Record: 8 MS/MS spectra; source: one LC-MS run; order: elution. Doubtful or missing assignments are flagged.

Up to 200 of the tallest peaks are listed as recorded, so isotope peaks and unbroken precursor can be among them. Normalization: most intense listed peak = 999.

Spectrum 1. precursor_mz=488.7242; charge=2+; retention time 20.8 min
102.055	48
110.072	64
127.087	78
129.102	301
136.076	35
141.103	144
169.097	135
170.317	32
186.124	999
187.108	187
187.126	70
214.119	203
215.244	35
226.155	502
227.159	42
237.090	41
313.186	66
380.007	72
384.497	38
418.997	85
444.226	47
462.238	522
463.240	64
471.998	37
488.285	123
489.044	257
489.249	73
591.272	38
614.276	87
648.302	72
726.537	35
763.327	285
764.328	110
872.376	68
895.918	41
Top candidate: NVDGEPKSM
Probability: 99%
Modifications: none
Mass error: +0.7 ppm
Intensity explained: 61%
Source protein: 2-oxoglutarate dehydrogenase-like, mitochondrial (OGDHL, Q9ULD0)
Taxon: Homo sapiens
Termini: one end was not made by the enzyme
Annotated peaks: [(102.055, "imm(E)"), (186.124, "a(2)"), (187.126, "a(2) isotope"), (214.119, "b(2)"), (226.155, "internal PK"), (227.159, "internal PK isotope"), (237.090, "y(2)"), (313.186, "internal PKS"), (444.226, "y(4)-H2O"), (462.238, "y(4)"), (463.240, "y(4) isotope"), (648.302, "y(6)"), (763.327, "y(7)"), (764.328, "y(7) isotope")]

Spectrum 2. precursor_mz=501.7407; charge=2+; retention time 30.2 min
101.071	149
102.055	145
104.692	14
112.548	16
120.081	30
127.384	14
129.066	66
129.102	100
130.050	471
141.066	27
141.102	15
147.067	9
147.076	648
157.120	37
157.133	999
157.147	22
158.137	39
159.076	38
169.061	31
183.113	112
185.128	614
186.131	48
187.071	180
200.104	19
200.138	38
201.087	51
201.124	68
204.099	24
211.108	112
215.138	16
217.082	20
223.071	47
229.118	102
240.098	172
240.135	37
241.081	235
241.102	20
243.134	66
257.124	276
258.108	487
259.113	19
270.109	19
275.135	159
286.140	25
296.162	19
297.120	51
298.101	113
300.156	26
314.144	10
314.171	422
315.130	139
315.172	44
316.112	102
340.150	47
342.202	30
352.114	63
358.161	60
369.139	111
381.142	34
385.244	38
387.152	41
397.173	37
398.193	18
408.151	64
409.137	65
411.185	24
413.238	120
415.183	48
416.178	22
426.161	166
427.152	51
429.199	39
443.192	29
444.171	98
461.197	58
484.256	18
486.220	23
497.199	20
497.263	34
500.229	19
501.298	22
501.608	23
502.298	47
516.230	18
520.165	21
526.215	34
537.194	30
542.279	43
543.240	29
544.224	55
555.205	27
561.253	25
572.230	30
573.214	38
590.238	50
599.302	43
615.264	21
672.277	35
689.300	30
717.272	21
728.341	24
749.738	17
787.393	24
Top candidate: AIEVEGEQQ
Probability: 99%
Modifications: none
Mass error: +0.3 ppm
Intensity explained: 74%
Source protein: Calcium/calmodulin-dependent protein kinase type II subunit alpha (CAMK2A, Q9UQM7)
Taxon: Homo sapiens
Termini: one end was not made by the enzyme
Annotated peaks: [(101.071, "imm(Q)"), (102.055, "imm(E)"), (129.066, "y(1)-H2O"), (130.050, "y(1)-NH3"), (147.076, "y(1)"), (157.133, "a(2)"), (158.137, "a(2) isotope"), (159.076, "internal EG-CO"), (169.061, "internal EG-H2O"), (185.128, "b(2)"), (186.131, "b(2) isotope"), (187.071, "internal EG"), (201.124, "internal EV-CO"), (211.108, "internal EV-H2O"), (215.138, "internal IE-CO"), (229.118, "internal EV"), (243.134, "internal IE"), (257.124, "y(2)-H2O"), (258.108, "y(2)-NH3"), (259.113, "y(2)-NH3 isotope"), (275.135, "y(2)"), (286.140, "internal VEG"), (296.162, "b(3)-H2O"), (297.120, "internal GEQ-H2O"), (298.101, "internal EGE-H2O"), (314.171, "b(3)"), (315.130, "internal GEQ"), (315.172, "b(3) isotope"), (316.112, "internal EGE"), (340.150, "internal EVE-H2O"), (342.202, "internal IEV"), (358.161, "internal EVE"), (385.244, "a(4)"), (387.152, "y(3)-NH3"), (413.238, "b(4)"), (415.183, "internal EVEG"), (443.192, "y(4)-H2O"), (444.171, "y(4)-NH3"), (461.197, "y(4)"), (542.279, "b(5)"), (572.230, "y(5)-H2O"), (573.214, "y(5)-NH3"), (590.238, "y(5)"), (599.302, "b(6)"), (672.277, "y(6)-NH3"), (689.300, "y(6)"), (728.341, "b(7)")]

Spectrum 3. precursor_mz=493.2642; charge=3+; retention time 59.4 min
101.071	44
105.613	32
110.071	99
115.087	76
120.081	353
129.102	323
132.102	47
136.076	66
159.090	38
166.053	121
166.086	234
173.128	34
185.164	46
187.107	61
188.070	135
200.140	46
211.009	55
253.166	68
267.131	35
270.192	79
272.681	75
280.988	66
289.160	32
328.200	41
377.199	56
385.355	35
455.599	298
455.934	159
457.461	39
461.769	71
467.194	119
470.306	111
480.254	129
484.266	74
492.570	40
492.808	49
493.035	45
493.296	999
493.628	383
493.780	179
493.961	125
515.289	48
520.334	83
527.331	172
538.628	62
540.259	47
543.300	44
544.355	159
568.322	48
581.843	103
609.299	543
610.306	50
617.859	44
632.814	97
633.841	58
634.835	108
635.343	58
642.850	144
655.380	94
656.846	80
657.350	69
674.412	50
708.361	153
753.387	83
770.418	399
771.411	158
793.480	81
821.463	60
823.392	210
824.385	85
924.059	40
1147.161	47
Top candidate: IRLSGQDVERGTF
Probability: 99%
Modifications: none
Mass error: +1.5 ppm
Intensity explained: 35%
Source protein: 2-oxoglutarate dehydrogenase complex component E1 (OGDH, Q02218)
Taxon: Homo sapiens
Termini: one end was not made by the enzyme
Annotated peaks: [(101.071, "imm(Q)"), (120.081, "imm(F)"), (166.086, "y(1)"), (253.166, "b(2)-NH3"), (267.131, "y(2)"), (270.192, "b(2)"), (328.200, "b(6) 2+"), (377.199, "b(7)-NH3 2+"), (470.306, "b(4)"), (480.254, "y(4)"), (527.331, "b(5)"), (609.299, "y(5)"), (610.306, "y(5) isotope"), (655.380, "b(6)"), (656.846, "b(12) 2+"), (657.350, "b(12) 2+ isotope"), (708.361, "y(6)"), (753.387, "b(7)-NH3"), (770.418, "b(7)"), (823.392, "y(7)")]

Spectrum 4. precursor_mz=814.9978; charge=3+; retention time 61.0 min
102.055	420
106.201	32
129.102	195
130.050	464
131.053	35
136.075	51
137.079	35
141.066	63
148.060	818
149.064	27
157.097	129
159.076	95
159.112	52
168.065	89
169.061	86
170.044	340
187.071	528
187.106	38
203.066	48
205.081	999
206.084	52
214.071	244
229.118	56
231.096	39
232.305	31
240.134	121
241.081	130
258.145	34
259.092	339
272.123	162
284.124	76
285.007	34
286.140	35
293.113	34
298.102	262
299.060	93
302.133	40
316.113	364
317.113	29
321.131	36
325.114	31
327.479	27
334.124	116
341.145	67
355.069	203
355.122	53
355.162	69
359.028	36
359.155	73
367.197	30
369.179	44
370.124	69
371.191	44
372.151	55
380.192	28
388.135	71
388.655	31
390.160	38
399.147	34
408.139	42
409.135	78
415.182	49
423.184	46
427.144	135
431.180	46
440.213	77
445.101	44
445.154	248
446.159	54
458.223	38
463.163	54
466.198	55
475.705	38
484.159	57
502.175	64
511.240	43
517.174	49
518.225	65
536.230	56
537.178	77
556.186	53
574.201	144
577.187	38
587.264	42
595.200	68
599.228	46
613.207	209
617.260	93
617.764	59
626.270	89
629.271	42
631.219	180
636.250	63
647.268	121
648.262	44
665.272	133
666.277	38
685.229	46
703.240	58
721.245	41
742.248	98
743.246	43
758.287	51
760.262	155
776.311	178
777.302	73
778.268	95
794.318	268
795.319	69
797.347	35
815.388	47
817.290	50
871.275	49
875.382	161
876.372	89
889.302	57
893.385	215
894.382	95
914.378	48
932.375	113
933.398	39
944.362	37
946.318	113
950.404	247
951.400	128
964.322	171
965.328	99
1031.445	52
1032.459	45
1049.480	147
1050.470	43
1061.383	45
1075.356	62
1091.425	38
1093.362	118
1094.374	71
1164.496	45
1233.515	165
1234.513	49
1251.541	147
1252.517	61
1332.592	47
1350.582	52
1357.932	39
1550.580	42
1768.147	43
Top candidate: EKDYEEVGVDSVEGEGEEEGEE
Probability: 99%
Modifications: none
Mass error: -0.1 ppm
Intensity explained: 63%
Termini: one end was not made by the enzyme
Annotated peaks: [(102.055, "a(1)"), (129.102, "internal VG-CO"), (130.050, "y(1)-H2O"), (131.053, "y(1)-H2O isotope"), (136.075, "imm(Y)"), (148.060, "y(1)"), (149.064, "y(1) isotope"), (157.097, "internal VG"), (159.076, "internal EG-CO"), (159.112, "internal SV-CO"), (169.061, "internal EG-H2O"), (187.071, "internal EG"), (187.106, "internal SV"), (203.066, "internal DS"), (229.118, "internal EV"), (240.134, "b(2)-H2O"), (258.145, "b(2)"), (259.092, "y(2)-H2O"), (272.123, "internal GVD"), (284.124, "internal VDS-H2O"), (286.140, "internal EVG"), (293.113, "internal YE"), (302.133, "internal VDS"), (316.113, "y(3)-H2O"), (317.113, "y(3)-H2O isotope"), (334.124, "y(3)"), (355.162, "b(3)-H2O"), (359.155, "internal GVDS"), (370.124, "internal EEE-H2O"), (371.191, "internal VGVD"), (388.135, "internal EEE"), (388.655, "b(6)-H2O 2+"), (408.139, "internal DYE"), (415.182, "internal EEVG"), (445.154, "y(4)-H2O"), (446.159, "y(4)-H2O isotope"), (463.163, "y(4)"), (475.705, "b(8) 2+"), (518.225, "b(4)-H2O"), (536.230, "b(4)"), (537.178, "internal DYEE"), (574.201, "y(5)-H2O"), (617.260, "b(11)-H2O 2+"), (617.764, "b(11)-H2O 2+ isotope"), (626.270, "b(11) 2+"), (647.268, "b(5)-H2O"), (665.272, "b(5)"), (666.277, "b(5) isotope"), (703.240, "y(6)-H2O"), (721.245, "y(6)"), (760.262, "y(7)-H2O"), (776.311, "b(6)-H2O"), (777.302, "b(6)-NH3"), (778.268, "y(7)"), (794.318, "b(6)"), (795.319, "b(6) isotope"), (875.382, "b(7)-H2O"), (876.372, "b(7)-NH3"), (889.302, "y(8)-H2O"), (893.385, "b(7)"), (894.382, "b(7) isotope"), (932.375, "b(8)-H2O"), (946.318, "y(9)-H2O"), (950.404, "b(8)"), (951.400, "b(8) isotope"), (964.322, "y(9)"), (965.328, "y(9) isotope"), (1031.445, "b(9)-H2O"), (1049.480, "b(9)"), (1075.356, "y(10)-H2O"), (1093.362, "y(10)"), (1094.374, "y(10) isotope"), (1164.496, "b(10)"), (1233.515, "b(11)-H2O"), (1234.513, "b(11)-H2O isotope"), (1251.541, "b(11)"), (1332.592, "b(12)-H2O"), (1350.582, "b(12)"), (1550.580, "y(15)")]

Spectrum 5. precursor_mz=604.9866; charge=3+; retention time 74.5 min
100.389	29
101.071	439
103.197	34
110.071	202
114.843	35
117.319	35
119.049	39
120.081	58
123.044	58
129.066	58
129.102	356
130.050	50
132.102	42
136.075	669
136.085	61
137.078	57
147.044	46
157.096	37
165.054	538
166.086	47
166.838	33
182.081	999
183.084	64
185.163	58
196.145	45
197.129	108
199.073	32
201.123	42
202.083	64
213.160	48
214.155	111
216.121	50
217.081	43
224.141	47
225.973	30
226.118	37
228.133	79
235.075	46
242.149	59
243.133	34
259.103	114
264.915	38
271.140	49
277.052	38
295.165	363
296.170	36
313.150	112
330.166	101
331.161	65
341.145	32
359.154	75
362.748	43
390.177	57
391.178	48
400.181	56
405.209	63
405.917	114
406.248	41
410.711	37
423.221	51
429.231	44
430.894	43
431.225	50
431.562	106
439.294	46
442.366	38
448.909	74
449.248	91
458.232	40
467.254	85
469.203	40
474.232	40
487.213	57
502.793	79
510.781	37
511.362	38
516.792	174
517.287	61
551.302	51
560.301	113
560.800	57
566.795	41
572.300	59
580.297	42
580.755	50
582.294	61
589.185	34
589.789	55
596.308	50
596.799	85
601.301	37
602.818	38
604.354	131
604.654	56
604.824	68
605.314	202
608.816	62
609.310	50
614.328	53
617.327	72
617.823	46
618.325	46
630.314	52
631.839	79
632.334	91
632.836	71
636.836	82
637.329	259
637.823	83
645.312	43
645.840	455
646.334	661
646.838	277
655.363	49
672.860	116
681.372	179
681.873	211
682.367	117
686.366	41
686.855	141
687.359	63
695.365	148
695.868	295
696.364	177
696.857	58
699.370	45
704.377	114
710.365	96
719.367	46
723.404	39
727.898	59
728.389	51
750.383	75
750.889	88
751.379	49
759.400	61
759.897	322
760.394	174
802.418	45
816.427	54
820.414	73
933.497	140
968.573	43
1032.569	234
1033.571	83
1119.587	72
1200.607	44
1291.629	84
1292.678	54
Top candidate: KSKIM[+15.9949]SELVSN[+0.9840]GVQIY
Probability: 65%
Other contenders: KSKIM[+15.9949]SELVSNGVQIY at M+1 (25%); KSKIM[+15.9949]SELVSNGVQ[+0.9840]IY (5%)
Source protein: Septin-11 (SEPTIN11, Q9NVA2)
Taxon: Homo sapiens
Annotated peaks, assuming the first: [(101.071, "imm(Q)"), (129.102, "internal GV-CO"), (136.075, "imm(Y)"), (137.078, "imm(Y) isotope"), (157.096, "internal GV"), (182.081, "y(1)"), (183.084, "y(1) isotope"), (185.163, "internal LV-CO"), (213.160, "internal LV"), (214.155, "internal QI-CO"), (217.081, "internal SE"), (228.133, "internal VQ"), (235.075, "internal M[+15.9949]S"), (242.149, "internal QI"), (243.133, "internal EL"), (295.165, "y(2)"), (296.170, "y(2) isotope"), (330.166, "internal SEL"), (359.154, "internal VSN[+0.9840]G"), (400.181, "internal N[+0.9840]GVQ"), (405.209, "y(3)-H2O"), (410.711, "b(7) 2+"), (423.221, "y(3)"), (429.231, "internal SELV"), (439.294, "b(4)-H2O"), (467.254, "b(8) 2+"), (516.792, "b(9) 2+"), (551.302, "b(10)-H2O 2+"), (560.301, "b(10) 2+"), (560.800, "b(10) 2+ isotope"), (608.816, "b(11)-H2O 2+"), (609.310, "b(11)-NH3 2+"), (637.329, "b(12)-H2O 2+"), (646.334, "b(12) 2+"), (646.838, "b(12) 2+ isotope"), (686.855, "b(13)-H2O 2+"), (687.359, "b(13)-H2O 2+ isotope"), (695.868, "b(13) 2+"), (696.364, "b(13) 2+ isotope"), (750.889, "b(14)-H2O 2+"), (759.897, "b(14) 2+"), (760.394, "b(14) 2+ isotope"), (802.418, "b(7)-H2O"), (816.427, "b(15) 2+"), (820.414, "b(7)"), (933.497, "b(8)"), (968.573, "b(9)-CH4SO"), (1032.569, "b(9)"), (1033.571, "b(9) isotope"), (1119.587, "b(10)"), (1291.629, "b(12)")]

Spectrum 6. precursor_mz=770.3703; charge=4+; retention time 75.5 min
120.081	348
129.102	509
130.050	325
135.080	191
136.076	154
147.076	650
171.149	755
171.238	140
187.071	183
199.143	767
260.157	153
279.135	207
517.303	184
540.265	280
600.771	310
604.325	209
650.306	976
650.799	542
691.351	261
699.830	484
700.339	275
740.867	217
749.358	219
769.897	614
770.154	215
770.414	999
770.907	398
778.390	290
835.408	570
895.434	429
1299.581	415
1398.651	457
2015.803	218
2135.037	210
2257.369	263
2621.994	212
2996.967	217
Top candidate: VVTAAHC[+57.0215]GVTTSDVVVAGEFDQGSSSEKIQ
Probability: 90%
Modifications: carbamidomethylation on C7
Mass error: -2.9 ppm
Intensity explained: 57%
Source protein: Chymotrypsinogen A (P00766)
Taxon: Bos taurus
Termini: one end was not made by the enzyme
Annotated peaks: [(120.081, "imm(F)"), (130.050, "y(1)-NH3"), (147.076, "y(1)"), (171.149, "a(2)"), (187.071, "internal GE"), (199.143, "b(2)"), (260.157, "y(2)"), (517.303, "y(4)"), (540.265, "b(11)-H2O 2+"), (604.325, "y(5)"), (650.306, "b(13) 2+"), (691.351, "y(6)"), (699.830, "b(14) 2+"), (749.358, "b(15) 2+"), (778.390, "y(7)"), (835.408, "y(8)"), (895.434, "b(9)"), (1299.581, "b(13)"), (1398.651, "b(14)")]

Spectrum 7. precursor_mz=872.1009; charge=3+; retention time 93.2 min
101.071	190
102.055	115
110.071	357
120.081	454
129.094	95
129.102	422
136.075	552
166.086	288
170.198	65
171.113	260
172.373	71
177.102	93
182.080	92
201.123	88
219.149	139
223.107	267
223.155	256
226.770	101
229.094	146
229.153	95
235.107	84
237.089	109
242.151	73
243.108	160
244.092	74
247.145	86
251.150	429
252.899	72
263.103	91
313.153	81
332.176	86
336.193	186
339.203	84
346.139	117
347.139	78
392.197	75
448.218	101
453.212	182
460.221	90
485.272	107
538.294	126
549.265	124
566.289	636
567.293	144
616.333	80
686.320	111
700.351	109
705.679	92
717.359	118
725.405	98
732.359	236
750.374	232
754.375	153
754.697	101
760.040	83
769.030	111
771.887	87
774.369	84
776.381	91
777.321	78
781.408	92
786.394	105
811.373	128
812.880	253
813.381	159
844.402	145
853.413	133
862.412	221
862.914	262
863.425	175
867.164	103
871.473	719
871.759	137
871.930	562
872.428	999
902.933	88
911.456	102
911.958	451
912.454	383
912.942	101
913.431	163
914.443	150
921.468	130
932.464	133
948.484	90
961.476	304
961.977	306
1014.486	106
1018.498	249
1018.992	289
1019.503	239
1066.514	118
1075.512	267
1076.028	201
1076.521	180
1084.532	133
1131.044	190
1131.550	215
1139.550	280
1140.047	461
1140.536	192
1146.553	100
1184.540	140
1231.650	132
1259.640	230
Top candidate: HLSDLPSYTTN[+0.9840]GTVHVVVNNQIGF at M+1
Probability: 90%
Modifications: deamidation on N11
Intensity explained: 55%
Source protein: 2-oxoglutarate dehydrogenase-like, mitochondrial (OGDHL, Q9ULD0)
Taxon: Homo sapiens
Annotated peaks: [(101.071, "imm(Q)"), (110.071, "imm(H)"), (120.081, "imm(F)"), (136.075, "imm(Y)"), (166.086, "y(1)"), (171.113, "internal IG"), (201.123, "internal LS"), (223.107, "y(2)"), (223.155, "a(2)"), (229.094, "internal NN"), (242.151, "internal QI"), (243.108, "internal NQ"), (251.150, "b(2)"), (332.176, "b(6) 2+"), (336.193, "y(3)"), (448.218, "b(8)-H2O 2+"), (453.212, "b(4)"), (538.294, "a(5)"), (549.265, "b(10)-H2O 2+"), (566.289, "b(5)"), (567.293, "b(5) isotope"), (686.320, "b(13)-NH3 2+"), (732.359, "b(7)-H2O"), (750.374, "b(7)"), (774.369, "y(7)-NH3"), (812.880, "b(15) 2+"), (813.381, "b(15) 2+ isotope"), (853.413, "b(16)-H2O 2+"), (862.412, "b(16) 2+"), (862.914, "b(16) 2+ isotope"), (902.933, "b(17)-H2O 2+"), (911.958, "b(17) 2+"), (912.454, "b(17) 2+ isotope"), (913.431, "b(8)"), (932.464, "y(17) 2+"), (961.476, "b(18) 2+"), (961.977, "b(18) 2+ isotope"), (1014.486, "b(9)"), (1018.498, "b(19) 2+"), (1018.992, "b(19) 2+ isotope"), (1066.514, "b(20)-H2O 2+"), (1075.512, "b(20) 2+"), (1131.044, "b(21)-NH3 2+"), (1131.550, "b(21)-NH3 2+ isotope"), (1139.550, "b(21) 2+"), (1140.047, "b(21) 2+ isotope")]

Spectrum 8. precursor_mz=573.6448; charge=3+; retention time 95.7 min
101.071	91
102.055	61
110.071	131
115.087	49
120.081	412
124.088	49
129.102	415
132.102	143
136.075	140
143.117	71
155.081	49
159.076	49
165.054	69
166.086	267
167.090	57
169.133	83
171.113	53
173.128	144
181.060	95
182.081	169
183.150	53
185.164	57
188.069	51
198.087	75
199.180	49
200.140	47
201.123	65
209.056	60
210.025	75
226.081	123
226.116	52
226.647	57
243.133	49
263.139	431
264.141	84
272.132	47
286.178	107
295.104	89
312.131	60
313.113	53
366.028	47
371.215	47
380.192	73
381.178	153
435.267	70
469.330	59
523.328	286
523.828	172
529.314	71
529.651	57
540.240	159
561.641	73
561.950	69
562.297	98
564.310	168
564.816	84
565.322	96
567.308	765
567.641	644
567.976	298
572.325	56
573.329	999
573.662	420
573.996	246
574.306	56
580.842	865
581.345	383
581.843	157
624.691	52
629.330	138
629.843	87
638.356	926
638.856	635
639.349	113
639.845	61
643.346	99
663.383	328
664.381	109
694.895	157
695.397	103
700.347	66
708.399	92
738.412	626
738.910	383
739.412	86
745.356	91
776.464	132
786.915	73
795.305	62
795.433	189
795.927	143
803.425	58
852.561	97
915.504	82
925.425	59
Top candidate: QNSIDDRLLVERIF at M+1
Probability: 99%
Modifications: none
Intensity explained: 57%
Source protein: Sister chromatid cohesion protein PDS5 homolog B (PDS5B, Q9NTI5)
Taxon: Homo sapiens
Annotated peaks: [(101.071, "a(1)"), (102.055, "imm(E)"), (120.081, "imm(F)"), (166.086, "y(1)"), (167.090, "y(1) isotope"), (173.128, "internal SI-CO"), (201.123, "internal SI"), (226.081, "b(2)-NH3"), (272.132, "internal DR"), (312.131, "b(3)-H2O"), (313.113, "b(3)-NH3"), (435.267, "y(3)"), (523.328, "y(8) 2+"), (523.828, "y(8) 2+ isotope"), (540.240, "b(5)-H2O"), (564.310, "y(4)"), (567.308, "p-H2O 3+"), (567.641, "p-H2O 3+ isotope"), (567.976, "p-H2O 3+ 2nd isotope"), (580.842, "y(9) 2+"), (581.345, "y(9) 2+ isotope"), (581.843, "y(9) 2+ 2nd isotope"), (629.843, "y(10)-NH3 2+"), (638.356, "y(10) 2+"), (638.856, "y(10) 2+ isotope"), (663.383, "y(5)"), (664.381, "y(5) isotope"), (694.895, "y(11) 2+"), (695.397, "y(11) 2+ isotope"), (738.412, "y(12) 2+"), (738.910, "y(12) 2+ isotope"), (739.412, "y(12) 2+ 2nd isotope"), (776.464, "y(6)"), (786.915, "y(13)-NH3 2+"), (795.433, "y(13) 2+")]

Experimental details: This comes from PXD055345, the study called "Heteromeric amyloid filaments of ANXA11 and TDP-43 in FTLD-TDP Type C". The specimen is from Homo sapiens. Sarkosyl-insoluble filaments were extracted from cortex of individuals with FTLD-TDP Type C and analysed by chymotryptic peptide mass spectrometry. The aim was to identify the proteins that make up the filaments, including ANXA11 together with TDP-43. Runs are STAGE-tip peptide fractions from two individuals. The sample: material: prefrontal cortex, sarkosyl-insoluble filament extract; clinical group: FTLD-TDP type C; extract: sarkosyl-insoluble, chymotrypsin digest; fraction: 5. Protease for the digest: chymotrypsin. Data were collected with HCD fragmentation on Q Exactive Plus.